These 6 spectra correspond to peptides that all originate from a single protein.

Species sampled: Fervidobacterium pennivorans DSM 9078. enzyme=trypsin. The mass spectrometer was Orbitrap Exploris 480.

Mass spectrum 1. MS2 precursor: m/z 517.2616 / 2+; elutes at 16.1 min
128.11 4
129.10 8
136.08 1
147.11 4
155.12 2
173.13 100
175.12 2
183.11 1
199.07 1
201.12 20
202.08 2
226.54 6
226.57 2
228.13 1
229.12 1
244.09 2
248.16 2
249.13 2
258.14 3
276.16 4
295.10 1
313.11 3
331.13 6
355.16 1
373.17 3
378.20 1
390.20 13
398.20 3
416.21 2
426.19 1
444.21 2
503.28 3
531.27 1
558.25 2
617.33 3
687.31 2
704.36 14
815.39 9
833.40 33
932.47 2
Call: TVESNINEK [almost certain, 99%]
Explained peaks: a2 = 173.13, y7 = 833.40, b2 = 201.12, y6 = 704.36, y3 = 390.20, y7-18 = 815.39, y1-18 = 129.10, int(ESN) = 331.13, y2 = 276.16, y1 = 147.11, y5 = 617.33, y3-17 = 373.17, int(ESN-18) = 313.11, y4 = 503.28, y2-18 = 258.14, int(NE) = 244.09, y8 = 932.47, int(ESNI) = 444.21, int(SN) = 202.08, int(VE) = 229.12, b2-18 = 183.11, int(NI) = 228.13

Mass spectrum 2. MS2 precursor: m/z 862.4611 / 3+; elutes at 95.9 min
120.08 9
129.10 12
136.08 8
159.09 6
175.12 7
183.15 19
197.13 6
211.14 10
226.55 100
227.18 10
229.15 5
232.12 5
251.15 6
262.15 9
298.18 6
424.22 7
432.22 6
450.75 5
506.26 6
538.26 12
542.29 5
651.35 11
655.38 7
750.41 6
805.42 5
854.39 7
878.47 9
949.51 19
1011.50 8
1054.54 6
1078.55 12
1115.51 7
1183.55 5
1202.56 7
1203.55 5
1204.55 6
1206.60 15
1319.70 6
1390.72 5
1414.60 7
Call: KNIADINNQLAALQEAQVIFESR [almost certain, 99%]
Explained peaks: y8 = 949.51, y10 = 1206.60, y9 = 1078.55, y4 = 538.26, y5 = 651.35, y7 = 878.47, imm(F) = 120.08, y2 = 262.15, b9 = 1011.50, y1 = 175.12, b6 = 655.38, b9^2 = 506.26, y11 = 1319.70, y6 = 750.41, b5 = 542.29, y12 = 1390.72

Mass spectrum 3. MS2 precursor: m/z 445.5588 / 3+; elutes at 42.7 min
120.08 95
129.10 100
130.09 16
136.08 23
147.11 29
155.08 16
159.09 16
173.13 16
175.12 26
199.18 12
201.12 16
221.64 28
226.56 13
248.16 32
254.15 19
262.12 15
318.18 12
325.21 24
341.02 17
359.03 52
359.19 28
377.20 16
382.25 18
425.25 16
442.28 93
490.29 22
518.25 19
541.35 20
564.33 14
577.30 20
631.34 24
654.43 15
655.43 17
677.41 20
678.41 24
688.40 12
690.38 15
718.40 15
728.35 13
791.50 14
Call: NNEMKDLLETK [almost certain, 99%]
Explained peaks: y1-18 = 129.10, y2 = 248.16, y1 = 147.11, y3-18 = 359.19, y4 = 490.29, y1-17 = 130.09, y3 = 377.20, y6 = 718.40

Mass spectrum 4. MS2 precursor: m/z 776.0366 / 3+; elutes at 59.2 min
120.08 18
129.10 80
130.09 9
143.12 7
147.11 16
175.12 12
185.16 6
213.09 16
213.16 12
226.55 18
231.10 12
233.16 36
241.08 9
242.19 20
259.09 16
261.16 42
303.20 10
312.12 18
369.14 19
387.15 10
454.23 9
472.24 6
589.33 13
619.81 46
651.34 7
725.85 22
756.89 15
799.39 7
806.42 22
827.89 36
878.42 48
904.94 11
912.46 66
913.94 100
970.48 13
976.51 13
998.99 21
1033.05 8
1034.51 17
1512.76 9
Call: EEAGIATGFPDGTYRGDEAITR [almost certain, 99%]
Explained peaks: y17^2 = 913.94, y16^2 = 878.42, y11^2 = 619.81, y15^2 = 827.89, y13^2 = 725.85, y19^2 = 998.99, b4-18 = 369.14, imm(F) = 120.08, b3-18 = 312.12, y20^2 = 1034.51, b2 = 259.09, int(PD) = 213.09, y5 = 589.33, y18^2 = 970.48, a2 = 231.10, y1 = 175.12, y17-18^2 = 904.94, b4 = 387.15, b2-18 = 241.08, y14^2 = 799.39

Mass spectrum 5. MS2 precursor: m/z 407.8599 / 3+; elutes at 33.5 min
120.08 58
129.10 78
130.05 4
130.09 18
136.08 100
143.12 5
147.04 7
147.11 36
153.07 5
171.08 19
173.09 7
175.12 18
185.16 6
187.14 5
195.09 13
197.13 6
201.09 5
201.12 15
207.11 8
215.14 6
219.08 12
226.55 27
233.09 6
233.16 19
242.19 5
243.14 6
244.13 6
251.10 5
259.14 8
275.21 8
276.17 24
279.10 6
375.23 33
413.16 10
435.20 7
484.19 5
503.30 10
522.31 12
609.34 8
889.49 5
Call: GHW[+31.9898]AESFVTR [highly likely, 90%]
Explained peaks: imm(F) = 120.08, y3 = 375.23, y2 = 276.17, y1 = 175.12, b2 = 195.09, y4 = 522.31, b3 = 413.16, y2-17 = 259.14, y5 = 609.34, b4 = 484.19

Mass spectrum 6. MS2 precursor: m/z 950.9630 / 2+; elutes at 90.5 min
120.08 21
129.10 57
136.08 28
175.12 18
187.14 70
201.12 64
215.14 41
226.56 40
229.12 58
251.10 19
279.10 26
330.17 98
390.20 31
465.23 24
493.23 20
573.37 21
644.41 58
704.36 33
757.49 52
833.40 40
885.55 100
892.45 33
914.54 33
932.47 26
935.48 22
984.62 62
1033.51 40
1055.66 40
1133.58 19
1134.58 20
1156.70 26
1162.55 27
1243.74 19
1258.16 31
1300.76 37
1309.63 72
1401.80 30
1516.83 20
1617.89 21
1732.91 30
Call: TLDYVFQ[+0.9840]TVESNINEK [almost certain, 99%]
Explained peaks: b3 = 330.17, y11 = 1309.63, a2 = 187.14, y1-18 = 129.10, b2 = 215.14, y9 = 1033.51, y7 = 833.40, y6 = 704.36, y3 = 390.20, imm(Y) = 136.08, y10 = 1162.55, y8 = 932.47, a4 = 465.23, imm(F) = 120.08, b4 = 493.23

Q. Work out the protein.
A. S-layer protein (Ferpe_1923, H9UEM9).

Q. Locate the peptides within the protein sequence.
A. GHWAESFVTR (27-36), EEAGIATGFPDGTYRGDEAITR (38-59), TLDYVFQTVESNINEK (69-84), TVESNINEK (76-84), KNIADINNQLAALQEAQVIFESR (189-211), NNEMKDLLETK (241-251).

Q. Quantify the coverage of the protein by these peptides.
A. 82 of 429 amino acid residues (19%).